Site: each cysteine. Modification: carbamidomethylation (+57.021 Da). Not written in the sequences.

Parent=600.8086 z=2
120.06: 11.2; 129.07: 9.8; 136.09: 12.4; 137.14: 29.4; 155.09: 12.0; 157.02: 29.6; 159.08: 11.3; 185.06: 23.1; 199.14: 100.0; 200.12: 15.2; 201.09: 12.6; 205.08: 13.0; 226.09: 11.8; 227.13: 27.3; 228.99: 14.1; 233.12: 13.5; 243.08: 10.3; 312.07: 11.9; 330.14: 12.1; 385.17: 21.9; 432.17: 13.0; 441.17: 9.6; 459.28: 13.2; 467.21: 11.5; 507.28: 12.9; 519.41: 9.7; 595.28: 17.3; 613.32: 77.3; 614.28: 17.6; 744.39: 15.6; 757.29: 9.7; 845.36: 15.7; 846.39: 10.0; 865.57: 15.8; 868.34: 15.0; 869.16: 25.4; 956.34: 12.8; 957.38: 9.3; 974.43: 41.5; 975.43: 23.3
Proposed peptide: IIETMPMTEK[Label:13C(6)15N(2)]
Confidence: 0.99
PTMs: a heavy SILAC label on K10; Calculated mass: 1199.6021 Da; Precursor error: +0.4 ppm; Bonds covered: 6 of 9; Protein match: Acyl-CoA-binding domain-containing protein 5 (ACBD5, Q5T8D3); Protein positions: 124-133
Ions assigned: 199.14 is a2 | 613.32 is y5 | 974.43 is y8 | 137.14 is y1-H2O | 227.13 is b2 | 975.43 is y8 isotope | 385.17 is y3 | 614.28 is y5 isotope | 595.28 is y5-H2O | 845.36 is y7 | 744.39 is y6 | 155.09 is y1 | 846.39 is y7 isotope

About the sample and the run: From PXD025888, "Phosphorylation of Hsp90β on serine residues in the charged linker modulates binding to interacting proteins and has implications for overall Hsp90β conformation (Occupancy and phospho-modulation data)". Organism: Homo sapiens. Analysis was carried out on Orbitrap Fusion. Low-resolution MS/MS; allow 0.5 m/z on fragment masses.